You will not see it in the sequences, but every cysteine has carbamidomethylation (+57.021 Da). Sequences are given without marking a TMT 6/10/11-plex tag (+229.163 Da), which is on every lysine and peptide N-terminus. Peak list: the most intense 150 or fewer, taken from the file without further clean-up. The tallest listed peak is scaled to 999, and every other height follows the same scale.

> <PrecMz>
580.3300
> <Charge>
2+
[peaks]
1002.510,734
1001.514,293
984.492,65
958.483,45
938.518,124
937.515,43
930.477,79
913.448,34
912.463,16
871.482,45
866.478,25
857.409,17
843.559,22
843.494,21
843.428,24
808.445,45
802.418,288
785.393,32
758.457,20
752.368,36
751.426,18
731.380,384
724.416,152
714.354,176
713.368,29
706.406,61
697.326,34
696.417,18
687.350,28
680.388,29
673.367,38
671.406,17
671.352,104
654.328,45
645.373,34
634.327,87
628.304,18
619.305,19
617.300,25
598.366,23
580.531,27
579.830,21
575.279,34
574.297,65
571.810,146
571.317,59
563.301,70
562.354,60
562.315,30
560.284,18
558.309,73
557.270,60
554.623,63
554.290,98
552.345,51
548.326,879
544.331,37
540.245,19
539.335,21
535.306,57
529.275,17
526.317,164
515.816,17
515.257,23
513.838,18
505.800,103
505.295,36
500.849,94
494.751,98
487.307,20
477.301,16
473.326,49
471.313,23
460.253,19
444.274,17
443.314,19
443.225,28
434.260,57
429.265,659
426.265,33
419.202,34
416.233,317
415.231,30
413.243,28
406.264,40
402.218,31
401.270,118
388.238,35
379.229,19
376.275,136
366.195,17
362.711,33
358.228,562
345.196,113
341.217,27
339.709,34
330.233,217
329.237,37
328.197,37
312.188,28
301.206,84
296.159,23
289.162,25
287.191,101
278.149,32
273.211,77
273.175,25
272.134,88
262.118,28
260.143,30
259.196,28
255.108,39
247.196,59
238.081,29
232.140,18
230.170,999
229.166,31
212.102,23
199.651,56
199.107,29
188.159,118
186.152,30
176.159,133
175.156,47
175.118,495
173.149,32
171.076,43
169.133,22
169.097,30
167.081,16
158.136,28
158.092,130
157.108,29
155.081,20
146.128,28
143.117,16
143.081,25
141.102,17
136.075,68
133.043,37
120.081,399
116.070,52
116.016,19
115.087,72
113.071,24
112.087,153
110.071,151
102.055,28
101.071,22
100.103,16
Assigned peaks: 175.118 is y1 +R, 289.162 is y2 +N, 634.327 is y5 +PTF, 731.380 is y6 +P, 366.195 is y6^2+, 802.418 is y7 +A, 358.228 is b1 +Q, 429.265 is b2 +A, 526.317 is b3 +P, 724.416 is b5 +PT, 871.482 is b6 +F, 157.108 is y1-18, 158.092 is y1-17, 272.134 is y2-17, 419.202 is y3-17, 617.300 is y5-17, 713.368 is y6-18, 714.354 is y6-17, 785.393 is y7-17, 706.406 is b5-18, 330.233 is a1, 401.270 is a2, 696.417 is a5, 843.494 is a6, 571.317 is parent-18^2+, 571.810 is parent-17^2+, 278.149 is internal PPT-18, 296.159 is internal PPT, 443.225 is internal PPTF, 557.270 is internal PPTFN, 101.071 is immonium Q, 112.087 is immonium R-17, 120.081 is immonium F, 230.170 is cleaved tag
Sequence: QAPPTFNR (prob. 90%)
Precursor mass error: +9.1 ppm
Intensity explained: 45%
Cleavages seen: 6 of 7
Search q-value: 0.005
Taxon: Nematostella vectensis
Neutral mass: 1158.645 Da
Stretches of unproven order: P4-T5

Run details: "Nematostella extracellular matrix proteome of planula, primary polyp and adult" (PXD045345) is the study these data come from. Organism(s): Nematostella vectensis. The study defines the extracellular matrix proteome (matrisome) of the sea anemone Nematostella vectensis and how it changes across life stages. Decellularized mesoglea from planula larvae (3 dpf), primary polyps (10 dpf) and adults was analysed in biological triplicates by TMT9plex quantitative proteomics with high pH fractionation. The sample: material: decellularized mesoglea (extracellular matrix). The enzyme used for digestion was trypsin. The measurements were made on Q Exactive.